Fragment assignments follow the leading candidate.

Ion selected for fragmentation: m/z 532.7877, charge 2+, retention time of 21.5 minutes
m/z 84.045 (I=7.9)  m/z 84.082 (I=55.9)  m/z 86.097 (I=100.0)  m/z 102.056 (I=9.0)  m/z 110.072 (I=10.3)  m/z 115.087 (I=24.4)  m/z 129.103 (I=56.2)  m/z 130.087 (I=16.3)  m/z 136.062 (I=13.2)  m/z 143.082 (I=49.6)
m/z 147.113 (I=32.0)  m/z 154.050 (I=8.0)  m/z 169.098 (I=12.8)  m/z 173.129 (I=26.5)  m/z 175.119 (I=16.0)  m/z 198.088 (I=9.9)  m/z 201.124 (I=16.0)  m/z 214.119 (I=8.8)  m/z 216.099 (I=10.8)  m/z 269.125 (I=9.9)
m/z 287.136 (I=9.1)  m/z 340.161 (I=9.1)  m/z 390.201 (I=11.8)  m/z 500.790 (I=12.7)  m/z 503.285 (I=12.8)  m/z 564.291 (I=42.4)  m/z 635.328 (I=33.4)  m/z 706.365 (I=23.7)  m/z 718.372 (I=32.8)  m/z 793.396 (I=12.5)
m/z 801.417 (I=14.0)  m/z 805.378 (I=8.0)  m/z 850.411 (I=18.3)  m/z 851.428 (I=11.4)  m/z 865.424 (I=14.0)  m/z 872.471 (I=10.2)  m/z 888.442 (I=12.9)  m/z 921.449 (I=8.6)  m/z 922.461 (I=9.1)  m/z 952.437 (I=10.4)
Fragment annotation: y1 at 147.11 | y7 at 865.42 | b7 at 805.38 | y1-H2O at 129.10 | y1-NH3 at 130.09 | y6-H2O at 718.37 | y8-CH4SO at 872.47 | precursor-CH4SO^2 at 500.79 | imm E-H2O at 84.05 | imm K-NH3 at 84.08 | imm L/I at 86.10 | imm E at 102.06
ID: KAEIM(+15.99)ESIK - 0.80
Looks chimeric with: AAAGSAAGGFQR (2+, m/z 532.27): b2 at 143.08 | y1 at 175.12 | b3 at 214.12 | y5 at 564.29 | y6 at 635.33 | y7 at 706.37 | y8 at 793.40 | y9 at 850.41 | y10 at 921.45

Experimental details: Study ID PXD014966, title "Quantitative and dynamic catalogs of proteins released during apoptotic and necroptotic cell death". The biological material was derived from Homo sapiens. Sample details: time: 3 h; method: label-free. Protein cleavage by trypsin. The peptide ions were fragmented by HCD.